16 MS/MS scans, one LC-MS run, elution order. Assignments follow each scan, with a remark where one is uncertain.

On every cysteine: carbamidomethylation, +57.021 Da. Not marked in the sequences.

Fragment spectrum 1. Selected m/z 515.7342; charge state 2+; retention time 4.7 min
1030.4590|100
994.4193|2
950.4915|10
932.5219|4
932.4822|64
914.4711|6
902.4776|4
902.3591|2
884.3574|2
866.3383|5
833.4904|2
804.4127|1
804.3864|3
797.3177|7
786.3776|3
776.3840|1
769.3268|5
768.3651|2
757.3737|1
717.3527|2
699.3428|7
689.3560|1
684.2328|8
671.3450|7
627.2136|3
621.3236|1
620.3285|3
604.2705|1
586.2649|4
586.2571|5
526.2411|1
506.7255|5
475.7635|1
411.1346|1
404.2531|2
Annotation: y4 at 404.2531 | y6 +SE at 620.3285 | b3 +RSS[Phospho] at 411.1346 | b5 +SE at 627.2136 | b6 +G at 684.2328 | b7 +L at 797.3177 | b8 +S at 884.3574 | y7-H3PO4 at 689.3560 | y7-H2O at 769.3268 | y8-H3PO4 at 776.3840 | b6-H3PO4 at 586.2571 | b7-H3PO4 at 699.3428 | b8-H3PO4 at 786.3776 | b8-H2O at 866.3383 | parent-H2O 2+ at 506.7255 | parent at 1030.4590
Leading candidate: RSS[Phospho]SEGLSK (low); RS[Phospho]SSEGLSK (low)
Localization is not certain.

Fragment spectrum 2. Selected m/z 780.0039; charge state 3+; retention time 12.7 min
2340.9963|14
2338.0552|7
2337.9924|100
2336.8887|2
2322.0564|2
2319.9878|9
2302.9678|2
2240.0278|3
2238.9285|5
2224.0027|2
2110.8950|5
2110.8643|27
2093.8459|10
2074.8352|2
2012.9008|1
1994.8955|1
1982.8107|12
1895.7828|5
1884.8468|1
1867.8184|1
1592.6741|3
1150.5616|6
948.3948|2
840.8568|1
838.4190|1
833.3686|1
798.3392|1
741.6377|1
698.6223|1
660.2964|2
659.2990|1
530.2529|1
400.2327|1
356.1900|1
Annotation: y4 at 400.2327 | y8 at 838.4190 | y11 +PSQ at 1150.5616 | y15 at 1592.6741 | y18 +SES at 1895.7828 | y18 2+ at 948.3948 | y19 +S at 1982.8107 | y20 +Q at 2110.8643 | y21 +Q at 2238.9285 | b3 +VQQ at 356.1900 | b5 +SS at 530.2529 | b6 +E at 659.2990 | b8 +SS at 833.3686 | y19-H3PO4 at 1884.8468 | y20-H3PO4 at 2012.9008 | y20-NH3 at 2093.8459 | b20-H2O at 2074.8352 | parent at 2337.9924
Leading candidate: VQQSSESSTSS[Phospho]PSQHEATPGAR (moderate); VQQSSESSTS[Phospho]SPSQHEATPGAR (very low); VQQSSESST[Phospho]SSPSQHEATPGAR (very low)
Localization is not certain.

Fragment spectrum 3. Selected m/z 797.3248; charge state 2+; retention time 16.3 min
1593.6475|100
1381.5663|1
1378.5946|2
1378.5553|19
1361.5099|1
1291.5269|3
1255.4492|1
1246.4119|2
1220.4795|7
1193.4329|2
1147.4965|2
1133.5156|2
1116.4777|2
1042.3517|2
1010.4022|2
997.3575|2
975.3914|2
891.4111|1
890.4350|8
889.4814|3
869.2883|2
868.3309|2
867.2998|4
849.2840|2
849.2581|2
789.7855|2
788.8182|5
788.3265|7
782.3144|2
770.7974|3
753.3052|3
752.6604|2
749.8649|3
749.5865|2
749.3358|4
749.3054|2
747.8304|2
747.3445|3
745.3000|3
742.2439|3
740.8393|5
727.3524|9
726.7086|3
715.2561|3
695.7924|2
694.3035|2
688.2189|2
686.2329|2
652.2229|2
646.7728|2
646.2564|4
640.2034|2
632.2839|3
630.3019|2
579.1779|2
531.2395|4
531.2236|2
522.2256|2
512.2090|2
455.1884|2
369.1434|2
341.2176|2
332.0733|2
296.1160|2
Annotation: y4 at 531.2395 | y5 +V at 630.3019 | y6 +P at 727.3524 | y7 +Y at 890.4350 | y9 +SY[Phospho] at 1220.4795 | y10 +A at 1291.5269 | y10 2+ at 646.2564 | y11 +S at 1378.5553 | b7 at 867.2998 | y11-NH3 at 1361.5099 | y12-NH3 2+ at 745.3000 | b7-H2O at 849.2840 | b12-H2O 2+ at 715.2561 | parent-H2O 2+ at 788.3265 | parent-NH3 2+ at 788.8182 | parent at 1593.6475
Leading candidate: SQSASY[Phospho]YPVCHSK (very high)
Matched intensity: 63%

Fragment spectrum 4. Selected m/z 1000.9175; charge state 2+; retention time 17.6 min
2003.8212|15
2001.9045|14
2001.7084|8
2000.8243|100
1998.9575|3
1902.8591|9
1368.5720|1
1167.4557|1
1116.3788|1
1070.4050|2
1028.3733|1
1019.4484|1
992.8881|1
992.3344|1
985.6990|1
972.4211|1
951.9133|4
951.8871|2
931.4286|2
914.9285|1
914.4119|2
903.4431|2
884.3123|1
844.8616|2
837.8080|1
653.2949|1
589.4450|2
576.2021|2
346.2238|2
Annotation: y8 at 931.4286 | b10 at 1070.4050 | b11 +P at 1167.4557 | y8-NH3 at 914.4119 | b10-H3PO4 at 972.4211 | parent-H3PO4 2+ at 951.9133 | parent at 2000.8243
Leading candidate: LPQSSSSESS[Phospho]PPS[Phospho]PQPTK (very low); LPQS[Phospho]SSSESSPPS[Phospho]PQPTK (very low); LPQSS[Phospho]SSESSPPS[Phospho]PQPTK (very low); LPQSSS[Phospho]SESSPPS[Phospho]PQPTK (very low)
Localization is not certain.

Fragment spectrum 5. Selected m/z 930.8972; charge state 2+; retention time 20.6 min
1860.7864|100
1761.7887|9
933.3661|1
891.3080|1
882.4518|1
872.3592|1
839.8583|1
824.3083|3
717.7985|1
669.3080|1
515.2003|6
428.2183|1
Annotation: y3 +PY[Phospho]R at 515.2003 | y6 +GHD at 824.3083 | b4 at 428.2183 | parent at 1860.7864
Leading candidate: LAQDPY[Phospho]RLGHDPY[Phospho]R (low)

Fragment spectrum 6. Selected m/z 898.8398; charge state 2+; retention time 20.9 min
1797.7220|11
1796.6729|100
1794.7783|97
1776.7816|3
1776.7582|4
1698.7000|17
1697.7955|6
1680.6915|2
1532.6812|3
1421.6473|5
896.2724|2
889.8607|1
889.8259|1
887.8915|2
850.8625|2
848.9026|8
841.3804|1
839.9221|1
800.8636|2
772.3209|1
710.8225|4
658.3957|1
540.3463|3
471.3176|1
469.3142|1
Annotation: b8-H3PO4 at 772.3209 | parent-H2O 2+ at 889.8259 | parent at 1796.6729
Leading candidate: S[Phospho]ESARGSDS[Phospho]EDEVLR (very low); SES[Phospho]ARGSDS[Phospho]EDEVLR (very low); SESARGS[Phospho]DS[Phospho]EDEVLR (very low)
Localization is not certain.

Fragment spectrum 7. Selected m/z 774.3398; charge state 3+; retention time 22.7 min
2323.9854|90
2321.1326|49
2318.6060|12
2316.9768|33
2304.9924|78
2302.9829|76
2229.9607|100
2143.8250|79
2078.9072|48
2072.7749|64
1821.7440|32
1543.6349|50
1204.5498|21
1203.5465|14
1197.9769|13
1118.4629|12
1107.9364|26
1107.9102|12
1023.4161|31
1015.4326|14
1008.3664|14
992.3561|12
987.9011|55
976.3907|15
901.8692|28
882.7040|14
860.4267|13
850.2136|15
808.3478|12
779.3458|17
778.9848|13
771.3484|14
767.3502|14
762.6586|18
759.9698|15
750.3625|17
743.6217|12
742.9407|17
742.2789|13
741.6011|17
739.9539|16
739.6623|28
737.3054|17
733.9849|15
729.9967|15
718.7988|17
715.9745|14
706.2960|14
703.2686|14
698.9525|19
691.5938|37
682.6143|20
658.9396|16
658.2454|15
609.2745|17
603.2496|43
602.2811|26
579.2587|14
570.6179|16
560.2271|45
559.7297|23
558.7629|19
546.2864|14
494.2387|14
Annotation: y9 at 1118.4629 | y9 2+ at 559.7297 | y10 2+ +S at 603.2496 | y15 at 1821.7440 | b8 2+ at 494.2387 | b9 2+ +E at 558.7629 | b10 +S at 1203.5465 | b10 2+ at 602.2811 | b12 +PY[Phospho] at 1543.6349 | b15 2+ +ATS at 901.8692 | b17 +LY at 2078.9072
Leading candidate: LKEESRDEESPY[Phospho]ATSLYHS (moderate); LKEESRDEESPYATSLY[Phospho]HS (very low)
Localization is not certain.

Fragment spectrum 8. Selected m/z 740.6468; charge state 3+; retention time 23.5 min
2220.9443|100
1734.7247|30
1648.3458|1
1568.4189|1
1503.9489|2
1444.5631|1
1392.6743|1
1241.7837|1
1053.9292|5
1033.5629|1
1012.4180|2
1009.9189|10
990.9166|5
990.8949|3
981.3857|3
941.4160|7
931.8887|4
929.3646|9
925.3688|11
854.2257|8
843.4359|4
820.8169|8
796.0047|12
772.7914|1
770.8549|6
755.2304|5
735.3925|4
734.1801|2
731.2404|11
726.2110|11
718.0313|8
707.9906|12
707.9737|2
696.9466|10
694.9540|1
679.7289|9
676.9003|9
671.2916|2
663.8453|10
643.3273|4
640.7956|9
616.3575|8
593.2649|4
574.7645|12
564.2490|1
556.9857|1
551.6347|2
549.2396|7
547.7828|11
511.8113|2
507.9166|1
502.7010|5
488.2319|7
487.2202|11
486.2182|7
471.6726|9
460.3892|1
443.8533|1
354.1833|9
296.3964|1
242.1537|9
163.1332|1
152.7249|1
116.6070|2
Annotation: y10 2+ at 640.7956 | y13 +PNY[Phospho] at 1734.7247 | y14 2+ +D at 925.3688 | y16 2+ +QE at 1053.9292 | b2 +LQ at 242.1537 | b4 +ED at 486.2182 | y15-NH3 2+ at 981.3857 | parent-H3PO4 3+ at 707.9906
Leading candidate: LQEDPNY[Phospho]S[Phospho]PQRFPNAQR (high)
Matched intensity: 19%

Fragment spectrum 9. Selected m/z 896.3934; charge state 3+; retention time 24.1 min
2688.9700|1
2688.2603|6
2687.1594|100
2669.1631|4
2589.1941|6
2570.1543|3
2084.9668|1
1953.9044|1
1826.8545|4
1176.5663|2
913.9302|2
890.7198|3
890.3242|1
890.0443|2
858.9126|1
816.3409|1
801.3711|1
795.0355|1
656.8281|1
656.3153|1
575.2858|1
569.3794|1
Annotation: y12 2+ at 656.3153 | y17 at 1826.8545 | y17 2+ at 913.9302 | parent-NH3 3+ at 890.7198 | parent at 2687.1594
Leading candidate: TS[Phospho]SFTEQLDEGTPNRENASTHASK (very low); TSS[Phospho]FTEQLDEGTPNRENASTHASK (very low); T[Phospho]SSFTEQLDEGTPNRENASTHASK (very low); TSSFT[Phospho]EQLDEGTPNRENASTHASK (very low)
Localization is not certain.

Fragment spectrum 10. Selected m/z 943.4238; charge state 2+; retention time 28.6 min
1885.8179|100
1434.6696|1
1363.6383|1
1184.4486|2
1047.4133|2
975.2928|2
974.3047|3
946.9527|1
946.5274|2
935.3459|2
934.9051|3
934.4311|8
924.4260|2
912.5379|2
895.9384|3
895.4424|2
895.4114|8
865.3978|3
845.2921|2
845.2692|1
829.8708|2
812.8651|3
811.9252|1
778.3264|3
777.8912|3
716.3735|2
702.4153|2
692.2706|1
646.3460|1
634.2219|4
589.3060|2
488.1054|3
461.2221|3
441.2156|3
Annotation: y4 at 461.2221 | y5 +K at 589.3060 | y8 +PIL at 912.5379 | b6 at 845.2692 | b7 +E at 974.3047 | b9 +PI at 1184.4486 | parent-H2O 2+ at 934.4311 | parent-NH3 2+ at 934.9051
Leading candidate: IDDY[Phospho]EEEPILKPGCK (high)
Matched intensity: 14%

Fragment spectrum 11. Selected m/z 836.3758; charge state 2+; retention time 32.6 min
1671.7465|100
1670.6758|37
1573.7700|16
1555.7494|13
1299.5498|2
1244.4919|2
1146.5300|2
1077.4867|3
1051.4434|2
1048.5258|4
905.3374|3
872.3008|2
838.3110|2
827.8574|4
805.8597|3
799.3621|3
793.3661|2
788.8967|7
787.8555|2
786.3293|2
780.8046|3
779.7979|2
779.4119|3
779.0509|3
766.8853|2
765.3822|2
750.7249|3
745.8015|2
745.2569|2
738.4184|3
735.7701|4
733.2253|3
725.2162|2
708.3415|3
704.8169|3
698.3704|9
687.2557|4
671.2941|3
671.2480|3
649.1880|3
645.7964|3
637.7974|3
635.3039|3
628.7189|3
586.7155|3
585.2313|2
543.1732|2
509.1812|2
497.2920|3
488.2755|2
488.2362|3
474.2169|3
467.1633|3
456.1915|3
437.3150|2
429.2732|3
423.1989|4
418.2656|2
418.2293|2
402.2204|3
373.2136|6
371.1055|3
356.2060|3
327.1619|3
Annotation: y3 +PEK at 373.2136 | y4 +D at 488.2362 | y6 +PI at 698.3704 | y9 +PTT[Phospho] at 1077.4867 | y10 +S[Phospho] at 1244.4919 | b6 at 793.3661 | b10 at 1299.5498 | y10-H3PO4 at 1146.5300 | y11-H3PO4 2+ at 637.7974 | b4-H3PO4 at 497.2920 | parent-NH3 2+ at 827.8574 | parent at 1671.7465
Leading candidate: WLKS[Phospho]PTT[Phospho]PIDPEK (high)
Matched intensity: 40%

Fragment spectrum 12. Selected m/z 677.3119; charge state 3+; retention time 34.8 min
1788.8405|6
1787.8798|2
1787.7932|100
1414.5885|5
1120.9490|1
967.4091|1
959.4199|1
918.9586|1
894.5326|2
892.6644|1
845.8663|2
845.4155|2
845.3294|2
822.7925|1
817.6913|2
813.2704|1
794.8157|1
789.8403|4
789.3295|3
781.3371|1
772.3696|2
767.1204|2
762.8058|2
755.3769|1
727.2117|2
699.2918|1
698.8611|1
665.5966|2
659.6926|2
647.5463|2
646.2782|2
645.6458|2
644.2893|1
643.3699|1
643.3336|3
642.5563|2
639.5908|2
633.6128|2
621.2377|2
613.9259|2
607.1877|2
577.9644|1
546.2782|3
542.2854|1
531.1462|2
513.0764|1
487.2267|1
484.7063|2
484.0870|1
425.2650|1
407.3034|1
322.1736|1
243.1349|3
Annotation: y4 at 546.2782 | y5 +P at 643.3336 | y5 2+ at 322.1736 | y6 +E at 772.3696 | y10 at 1414.5885 | y11 2+ +Y at 789.3295 | y12 2+ +L at 845.8663 | y13 +P at 1787.7932 | b2 +LE at 243.1349 | y10-NH3 2+ at 699.2918
Leading candidate: LEPLYNRY[Phospho]EEPNAWR (high); LEPLY[Phospho]NRYEEPNAWR (very low)
Localization is not certain.
Matched intensity: 62%

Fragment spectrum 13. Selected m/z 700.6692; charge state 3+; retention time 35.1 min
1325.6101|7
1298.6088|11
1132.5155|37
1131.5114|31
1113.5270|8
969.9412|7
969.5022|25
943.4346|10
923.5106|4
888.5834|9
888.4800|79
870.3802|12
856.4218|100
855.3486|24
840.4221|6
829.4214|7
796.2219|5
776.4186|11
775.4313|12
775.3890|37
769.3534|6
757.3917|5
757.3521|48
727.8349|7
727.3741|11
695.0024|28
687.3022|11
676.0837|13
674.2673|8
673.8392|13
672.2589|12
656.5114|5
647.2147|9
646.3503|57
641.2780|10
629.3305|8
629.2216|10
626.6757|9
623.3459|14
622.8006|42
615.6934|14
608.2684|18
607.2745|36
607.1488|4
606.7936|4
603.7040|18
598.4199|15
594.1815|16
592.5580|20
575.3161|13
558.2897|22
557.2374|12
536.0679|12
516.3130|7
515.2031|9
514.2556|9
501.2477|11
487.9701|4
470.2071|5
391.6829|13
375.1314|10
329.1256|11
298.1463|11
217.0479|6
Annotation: y6 at 575.3161 | y7 +A at 646.3503 | y8 +E at 775.3890 | y9 +I at 888.4800 | y10 +Y[Phospho] at 1131.5114 | y11 2+ +I at 622.8006 | b4 at 514.2556 | b7 +AGD at 757.3521 | b8 +V at 856.4218 | b9 +I at 969.5022 | b11 +Y[Phospho]I at 1325.6101 | b12 2+ +E at 727.8349 | y6-NH3 at 558.2897 | y7-NH3 at 629.3305 | y8-H2O at 757.3917 | parent-NH3 3+ at 695.0024 | internal IY[Phospho]I at 470.2071 | y10 iso1 at 1132.5155
Leading candidate: ERVEAGDVIY[Phospho]IEANSGAVK (high)
Matched intensity: 52%

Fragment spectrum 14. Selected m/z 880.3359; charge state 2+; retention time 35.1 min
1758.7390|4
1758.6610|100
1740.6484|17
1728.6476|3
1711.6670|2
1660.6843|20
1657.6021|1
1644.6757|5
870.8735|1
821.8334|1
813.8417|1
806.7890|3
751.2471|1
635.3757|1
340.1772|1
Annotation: y5 at 635.3757
Leading candidate: S[Phospho]MGETES[Phospho]GDAFLDLK (very low); SMGET[Phospho]ES[Phospho]GDAFLDLK (very low); S[Phospho]MGET[Phospho]ESGDAFLDLK (very low)
Localization is not certain.

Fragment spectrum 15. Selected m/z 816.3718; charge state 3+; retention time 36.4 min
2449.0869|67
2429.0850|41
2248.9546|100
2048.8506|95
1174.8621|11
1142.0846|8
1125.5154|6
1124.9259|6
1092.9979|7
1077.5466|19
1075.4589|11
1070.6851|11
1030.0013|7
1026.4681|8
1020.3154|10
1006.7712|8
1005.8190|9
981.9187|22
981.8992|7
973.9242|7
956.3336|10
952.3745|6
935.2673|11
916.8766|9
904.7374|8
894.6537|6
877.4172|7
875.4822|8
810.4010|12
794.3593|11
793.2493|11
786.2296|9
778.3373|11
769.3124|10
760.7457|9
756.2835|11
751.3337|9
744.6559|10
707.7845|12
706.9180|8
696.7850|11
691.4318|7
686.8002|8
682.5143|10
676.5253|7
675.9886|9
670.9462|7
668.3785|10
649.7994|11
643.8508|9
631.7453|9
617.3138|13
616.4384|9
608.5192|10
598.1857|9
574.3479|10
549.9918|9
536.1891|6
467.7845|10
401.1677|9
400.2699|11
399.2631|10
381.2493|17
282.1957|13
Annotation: y6 at 794.3593 | y10 2+ at 617.3138 | y13 2+ +Y[Phospho]Y[Phospho]L at 916.8766 | y15 +SE at 2048.8506 | y17 +TV at 2248.9546 | b4 at 399.2631 | b4-H2O at 381.2493
Leading candidate: VVTVSEY[Phospho]Y[Phospho]LRPVSQQEFDK (moderate)

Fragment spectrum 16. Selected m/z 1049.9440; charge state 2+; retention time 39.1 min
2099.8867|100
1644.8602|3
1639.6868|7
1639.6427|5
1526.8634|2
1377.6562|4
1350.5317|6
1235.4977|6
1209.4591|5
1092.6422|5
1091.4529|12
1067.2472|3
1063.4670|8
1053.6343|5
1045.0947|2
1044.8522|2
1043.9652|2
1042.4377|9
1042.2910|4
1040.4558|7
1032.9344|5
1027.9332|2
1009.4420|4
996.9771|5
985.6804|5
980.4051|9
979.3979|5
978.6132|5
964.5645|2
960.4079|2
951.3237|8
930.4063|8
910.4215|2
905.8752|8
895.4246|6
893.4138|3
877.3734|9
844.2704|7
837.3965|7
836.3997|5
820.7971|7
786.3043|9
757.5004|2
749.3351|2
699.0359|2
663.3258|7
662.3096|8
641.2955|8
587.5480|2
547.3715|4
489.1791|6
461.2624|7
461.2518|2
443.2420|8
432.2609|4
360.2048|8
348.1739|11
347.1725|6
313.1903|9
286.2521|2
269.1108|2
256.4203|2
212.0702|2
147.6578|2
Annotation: y7 at 836.3997 | y8 +G at 893.4138 | y14 at 1639.6427 | b4 at 347.1725 | b7 +ISD at 662.3096 | b8 +S at 749.3351 | b10 +Y[Phospho]V at 1091.4529 | b13 +DGS at 1350.5317
Leading candidate: AAFGISDSY[Phospho]VDGSSFDPQR (high)
Matched intensity: 11%

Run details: The sample material stems from Homo sapiens. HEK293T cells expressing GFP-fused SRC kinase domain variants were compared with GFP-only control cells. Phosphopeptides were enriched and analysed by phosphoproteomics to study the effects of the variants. Sample details: strain: HEK293T; material: cell lysate; extract: TiO2 phosphopeptide enrichment. The digesting enzyme was trypsin.